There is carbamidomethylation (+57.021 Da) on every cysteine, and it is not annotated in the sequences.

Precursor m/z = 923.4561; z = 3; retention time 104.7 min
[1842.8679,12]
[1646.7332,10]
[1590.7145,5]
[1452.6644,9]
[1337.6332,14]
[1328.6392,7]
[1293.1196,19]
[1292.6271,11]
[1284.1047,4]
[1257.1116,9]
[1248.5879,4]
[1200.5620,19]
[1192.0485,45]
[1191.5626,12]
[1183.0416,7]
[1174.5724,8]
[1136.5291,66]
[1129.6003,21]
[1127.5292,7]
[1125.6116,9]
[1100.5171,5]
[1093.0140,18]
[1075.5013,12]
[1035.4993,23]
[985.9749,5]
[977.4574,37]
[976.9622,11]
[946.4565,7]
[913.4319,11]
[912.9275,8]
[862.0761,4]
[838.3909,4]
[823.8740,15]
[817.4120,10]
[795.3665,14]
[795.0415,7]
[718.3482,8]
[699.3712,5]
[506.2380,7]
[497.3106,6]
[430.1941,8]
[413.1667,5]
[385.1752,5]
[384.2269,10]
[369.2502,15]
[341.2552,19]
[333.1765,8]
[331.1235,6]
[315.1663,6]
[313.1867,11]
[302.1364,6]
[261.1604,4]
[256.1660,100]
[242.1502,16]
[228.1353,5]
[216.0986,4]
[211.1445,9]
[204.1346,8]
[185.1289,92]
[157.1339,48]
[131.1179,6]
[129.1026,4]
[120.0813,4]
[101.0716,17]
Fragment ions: {"204.13": "y2 +GK", "333.18": "y3 +E", "718.35": "y6 +RND", "817.41": "y7 +V", "946.46": "y8 +E", "1075.50": "y9 +E", "1174.57": "y10 +V", "1337.63": "y11 +Y", "1452.66": "y12 +D", "795.37": "y13^2+ +H", "1646.73": "y14 +G", "823.87": "y14^2+", "1842.87": "y16 +PV", "985.97": "y17^2+ +Q", "1035.50": "y18^2+ +V", "1093.01": "y19^2+ +D", "1136.53": "y20^2+ +S", "1200.56": "y21^2+ +Q", "1257.11": "y22^2+ +L", "1292.63": "y23^2+ +A", "862.08": "y23^3+", "185.13": "b2 +LA", "256.17": "b3 +A", "369.25": "b4 +L", "497.31": "b5 +Q", "699.37": "b7 +SD", "129.10": "y1-H2O", "315.17": "y3-H2O", "430.19": "y4-H2O", "912.93": "y16-H2O^2+", "913.43": "y16-NH3^2+", "976.96": "y17-H2O^2+", "977.46": "y17-NH3^2+", "1127.53": "y20-H2O^2+", "1191.56": "y21-H2O^2+", "1192.05": "y21-NH3^2+", "1248.59": "y22-NH3^2+", "1284.10": "y23-NH3^2+", "157.13": "a2", "341.26": "a4", "216.10": "QS internal", "228.14": "VQ internal", "242.15": "LQ internal", "302.14": "SDV internal", "313.19": "ALQ internal", "331.12": "QSD internal", "384.23": "AALQ internal", "506.24": "PVGHD internal", "101.07": "imm(Q)", "1293.12": "y23^2+ isotope"}
Top hit: LAALQSDVQPVGHDYVEEVRNDEGK (secure, 99%)
Modified residues: none | Formula: C118H186N34O43 | Calculated monoisotopic mass: 2767.3413 Da | Organism: Homo sapiens | Stretches of unproven order: L1-A2, P10-V11, R20-D22, G24-K25

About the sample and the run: The origin of the sample is Homo sapiens. Sample conditions: material: cultured cells; method: SILAC triplex (light, medium, heavy), Q Exactive HCD DDA; mixed cell types: embryonic stem cells, embryonic stem cell-derived MSC, bone marrow-derived MSC; extract: chromatin-bound protein fraction; fraction: 1. The technique used to fragment the peptides was HCD.